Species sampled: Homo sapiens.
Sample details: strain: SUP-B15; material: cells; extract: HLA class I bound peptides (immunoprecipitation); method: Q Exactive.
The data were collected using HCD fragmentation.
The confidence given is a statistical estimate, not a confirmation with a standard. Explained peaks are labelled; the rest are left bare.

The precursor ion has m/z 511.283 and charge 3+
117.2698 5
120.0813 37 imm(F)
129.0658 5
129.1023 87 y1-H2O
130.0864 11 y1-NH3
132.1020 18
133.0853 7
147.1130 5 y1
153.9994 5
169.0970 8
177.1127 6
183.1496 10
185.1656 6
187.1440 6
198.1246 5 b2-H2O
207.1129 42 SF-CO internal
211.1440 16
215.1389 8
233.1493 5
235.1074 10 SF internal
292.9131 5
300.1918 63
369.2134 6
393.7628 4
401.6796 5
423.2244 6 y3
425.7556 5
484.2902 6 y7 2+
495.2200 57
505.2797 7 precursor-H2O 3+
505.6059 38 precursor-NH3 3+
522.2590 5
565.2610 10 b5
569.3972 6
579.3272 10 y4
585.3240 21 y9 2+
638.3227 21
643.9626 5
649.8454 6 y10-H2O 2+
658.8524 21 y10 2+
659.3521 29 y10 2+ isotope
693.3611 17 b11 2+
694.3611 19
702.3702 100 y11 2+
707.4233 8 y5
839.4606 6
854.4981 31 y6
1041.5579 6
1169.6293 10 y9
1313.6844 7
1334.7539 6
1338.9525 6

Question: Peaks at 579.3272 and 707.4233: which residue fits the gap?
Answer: Taking the difference yields 128.0961, in agreement with lysine (K), residue mass 128.0950.

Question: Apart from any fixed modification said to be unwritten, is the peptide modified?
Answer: No, none to report.

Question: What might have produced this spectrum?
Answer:
1) KSFSDLFKRFEK (confidence 0.99)

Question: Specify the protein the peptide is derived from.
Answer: Transforming acidic coiled-coil-containing protein 3 (TACC3, Q9Y6A5), residues 720 to 731.

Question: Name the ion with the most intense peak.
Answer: The ion observed at m/z 702.3702 is y11 2+. It represents the last 11 residues (SFSDLFKRFEK), charge 2+.

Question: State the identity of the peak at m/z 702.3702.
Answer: Peak at m/z 702.3702, assigned y11 2+: the last 11 residues (SFSDLFKRFEK), charge 2+.

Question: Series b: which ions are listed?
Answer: b5 and b11.